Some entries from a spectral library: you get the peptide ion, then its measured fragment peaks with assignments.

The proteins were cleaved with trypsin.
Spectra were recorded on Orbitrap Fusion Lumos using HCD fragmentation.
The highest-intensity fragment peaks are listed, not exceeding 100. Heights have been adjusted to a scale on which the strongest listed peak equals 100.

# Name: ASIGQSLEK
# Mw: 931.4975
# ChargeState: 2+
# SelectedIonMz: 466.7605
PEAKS
100.676	2
100.705	3
110.072	7
117.067	4
117.668	3
120.081	4
128.381	3
129.103	14 y1-18
130.087	9 y1-17
131.082	13 a2
136.076	9
145.061	5
147.114	16 y1
150.651	3
155.118	3
159.077	9 b2
173.130	20 int(SI-28)
186.088	5 int(GQ)
200.140	5
201.125	8 int(SI)
202.083	4
235.401	4
240.136	6
246.182	7
254.152	5 b3-18
258.148	9 y2-18
276.157	11 y2
330.168	7 int(SLE)
331.127	8
368.194	5
389.242	7 y3
444.212	7
476.276	14 y4
515.241	5
574.331	6
575.342	10
587.310	5 y5-17
604.334	10 y5
661.358	100 y6
672.359	7
689.391	36
732.398	6
774.445	26 y7
795.428	5
819.436	6
843.477	4
861.475	10 y8
Posterior probability: 0.99